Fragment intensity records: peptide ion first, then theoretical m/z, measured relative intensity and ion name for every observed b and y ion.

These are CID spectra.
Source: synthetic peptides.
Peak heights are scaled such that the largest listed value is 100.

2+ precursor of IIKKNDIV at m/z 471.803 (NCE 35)
{413.26, 100} (b7++) | {716.43, 100} (y6) | {712.44, 44} (b6) | {227.18, 40} (b2) | {358.72, 40} (y6++) | {415.26, 28} (y7++) | {356.72, 20} (b6++) | {588.34, 20} (y5)
{231.17, 12} (y2) | {355.27, 12} (b3) | {825.52, 12} (b7) | {829.51, 8} (y7)

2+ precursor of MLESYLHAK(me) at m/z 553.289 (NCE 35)
{861.45, 100} (y7) | {732.40, 47} (y6) | {245.13, 21} (b2) | {482.31, 18} (y4) | {487.77, 18} (y8++) | {431.23, 15} (y7++) | {645.37, 13} (y5) | {974.53, 12} (y8)
{369.22, 11} (y3) | {374.17, 10} (b3) | {874.41, 7} (b7) | {232.17, 6} (y2) | {945.45, 6} (b8) | {461.21, 4} (b4) | {624.27, 2} (b5) | {737.35, 2} (b6)

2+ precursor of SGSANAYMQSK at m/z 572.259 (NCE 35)
{656.31, 100} (y5) | {841.39, 65} (y7) | {493.24, 54} (y4) | {727.34, 54} (y6) | {362.20, 23} (y3) | {500.23, 21} (y9++) | {488.21, 20} (b6) | {912.42, 20} (y8)
{234.14, 15} (y2) | {910.37, 15} (b9) | {651.27, 11} (b7) | {782.31, 8} (b8) | {303.13, 7} (b4) | {417.17, 7} (b5) | {999.46, 7} (y9) | {528.74, 6} (y10++)
{997.40, 5} (b10) | {232.09, 4} (b3) | {456.72, 3} (y8++)

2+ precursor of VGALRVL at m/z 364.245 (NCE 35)
{628.41, 100} (y6) | {571.39, 89} (y5) | {500.36, 45} (y4) | {157.10, 43} (b2) | {387.27, 30} (y3) | {228.13, 21} (b3) | {596.39, 20} (b6) | {341.22, 19} (b4)
{286.20, 14} (y5++) | {298.70, 9} (b6++) | {497.32, 9} (b5) | {132.10, 7} (y1) | {231.17, 6} (y2) | {314.71, 4} (y6++)

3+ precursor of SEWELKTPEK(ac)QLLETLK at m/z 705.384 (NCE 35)
{949.54, 100} (y15++) | {856.50, 42} (y14++) | {791.97, 38} (y13++) | {735.43, 28} (y12++) | {671.38, 14} (y11++) | {620.86, 13} (y10++) | {603.37, 12} (y5) | {645.29, 10} (b5)
{844.51, 9} (y7) | {756.39, 8} (b12++) | {490.29, 7} (y4) | {532.20, 7} (b4) | {716.46, 6} (y6) | {403.16, 5} (b3) | {773.38, 5} (b6) | {874.43, 5} (b7)
{635.82, 4} (b10++) | {812.93, 4} (b13++) | {217.08, 3} (b2) | {877.45, 3} (b14++) | {361.24, 2} (y3) | {507.81, 2} (y8++) | {984.52, 2} (b16++) | {1014.62, 2} (y8)
{1100.53, 2} (b9) | {927.98, 1} (b15++) | {1270.63, 1} (b10)

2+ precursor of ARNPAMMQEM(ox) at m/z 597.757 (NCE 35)
{641.32, 100} (b6) | {554.19, 77} (y4) | {772.36, 77} (b7) | {510.28, 58} (b5) | {900.42, 58} (b8) | {685.24, 48} (y5) | {1029.46, 38} (b9) | {423.15, 35} (y3)
{853.33, 33} (y7) | {342.19, 30} (b3) | {295.10, 19} (y2) | {967.37, 14} (y8) | {515.23, 11} (b9++) | {228.15, 8} (b2) | {439.24, 2} (b4) | {450.71, 2} (b8++)
{562.24, 2} (y9++) | {756.27, 2} (y6) | {386.68, 1} (b7++)

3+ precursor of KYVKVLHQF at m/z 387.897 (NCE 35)
{517.30, 100} (y8++) | {434.77, 71} (b7++) | {322.18, 52} (y5++) | {166.09, 31} (y1) | {544.29, 29} (y4) | {435.76, 27} (y7++) | {294.14, 25} (y2) | {519.33, 21} (b4)
{292.17, 15} (b2) | {643.36, 15} (y5) | {431.20, 12} (y3) | {309.70, 10} (b5++) | {391.23, 4} (b3) | {771.45, 4} (y6) | {868.54, 4} (b7) | {260.17, 2} (b4++)

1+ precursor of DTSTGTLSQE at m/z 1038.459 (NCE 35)
{891.41, 100} (b9) | {676.31, 92} (b7) | {822.38, 77} (y8) | {735.35, 63} (y7) | {763.35, 50} (b8) | {634.30, 27} (y6) | {476.24, 18} (y4) | {563.23, 13} (b6)
{577.28, 13} (y5) | {923.43, 10} (y9) | {363.15, 2} (y3)

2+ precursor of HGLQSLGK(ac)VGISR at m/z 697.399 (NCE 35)
{958.57, 100} (y9) | {758.45, 97} (y7) | {1199.71, 78} (y11) | {1086.63, 73} (y10) | {1256.73, 69} (y12) | {432.26, 46} (y4) | {962.54, 44} (b9) | {871.54, 40} (y8)
{531.32, 38} (y5) | {436.23, 35} (b4) | {636.35, 28} (b6) | {863.47, 28} (b8) | {308.17, 22} (b3) | {1132.65, 22} (b11) | {262.15, 18} (y2) | {479.79, 14} (y9++)
{1019.56, 13} (b10) | {523.26, 12} (b5) | {375.24, 10} (y3) | {566.83, 9} (b11++) | {1219.68, 8} (b12) | {628.87, 7} (y12++) | {543.82, 6} (y10++) | {600.36, 6} (y11++)
{701.43, 5} (y6) | {481.77, 4} (b9++) | {347.19, 3} (b7++) | {351.22, 3} (y6++) | {510.29, 3} (b10++) | {610.34, 3} (b12++) | {195.09, 1} (b2)

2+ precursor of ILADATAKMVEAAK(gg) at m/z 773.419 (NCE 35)
{716.88, 100} (y13++) | {1285.68, 51} (b13) | {1014.57, 39} (b10) | {261.16, 37} (y1) | {961.51, 31} (y8) | {1214.64, 31} (b12) | {1143.61, 29} (b11) | {332.19, 27} (y2)
{660.33, 26} (y12++) | {403.23, 21} (y3) | {532.27, 17} (y4) | {890.48, 15} (y7) | {1062.56, 14} (y9) | {631.34, 12} (y5) | {915.50, 12} (b9) | {656.36, 11} (b7)
{567.30, 10} (y10++) | {585.32, 10} (b6) | {762.38, 10} (y6) | {1133.60, 9} (y10) | {1319.66, 8} (y12) | {784.46, 7} (b8) | {413.24, 5} (b4) | {624.82, 5} (y11++)
{643.34, 5} (b13++) | {1248.63, 5} (y11) | {484.28, 3} (b5) | {572.31, 3} (b11++) | {607.83, 3} (b12++) | {227.18, 2} (b2) | {298.21, 2} (b3) | {531.78, 2} (y9++)
{445.74, 1} (y7++) | {458.25, 1} (b9++) | {481.26, 1} (y8++) | {507.79, 1} (b10++)

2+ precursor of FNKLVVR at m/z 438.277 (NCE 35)
{486.34, 100} (y4) | {614.43, 70} (y5) | {373.26, 57} (y3) | {364.74, 36} (y6++) | {262.12, 27} (b2) | {307.72, 19} (y5++) | {503.30, 15} (b4) | {274.19, 12} (y2)
{390.21, 11} (b3) | {175.12, 10} (y1) | {701.43, 10} (b6) | {602.37, 8} (b5) | {728.48, 5} (y6) | {243.67, 4} (y4++)

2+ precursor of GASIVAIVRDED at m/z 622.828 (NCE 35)
{556.31, 100} (b11++) | {534.22, 82} (y4) | {594.32, 81} (y11++) | {633.28, 75} (y5) | {817.41, 69} (y7) | {867.54, 69} (b9) | {746.37, 50} (y6) | {711.44, 44} (b8)
{499.29, 37} (b6) | {916.47, 37} (y8) | {428.25, 24} (b5) | {612.37, 23} (b7) | {378.11, 15} (y3) | {982.57, 15} (b10) | {491.79, 12} (b10++) | {329.18, 9} (b4)
{373.69, 9} (y6++) | {558.80, 9} (y10++) | {434.27, 7} (b9++) | {515.28, 7} (y9++) | {1111.61, 5} (b11) | {458.74, 3} (y8++) | {1029.56, 3} (y9) | {216.10, 2} (b3)
{263.09, 2} (y2) | {1116.59, 2} (y10)

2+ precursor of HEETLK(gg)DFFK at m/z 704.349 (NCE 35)
{1141.59, 100} (y8) | {967.45, 56} (b7) | {441.25, 47} (y3) | {1270.63, 47} (y9) | {456.25, 45} (y6++) | {267.11, 42} (b2) | {610.28, 42} (b5) | {556.28, 39} (y4)
{798.41, 39} (y5) | {1012.55, 38} (y7) | {852.42, 37} (b6) | {1261.58, 30} (b9) | {1114.52, 24} (b8) | {911.50, 22} (y6) | {631.30, 20} (b9++) | {294.18, 16} (y2)
{557.76, 14} (b8++) | {635.82, 11} (y9++) | {396.15, 10} (b3) | {484.23, 10} (b7++) | {497.20, 8} (b4) | {571.30, 8} (y8++) | {506.78, 7} (y7++) | {426.71, 5} (b6++)
{399.71, 4} (y5++) | {305.65, 2} (b5++)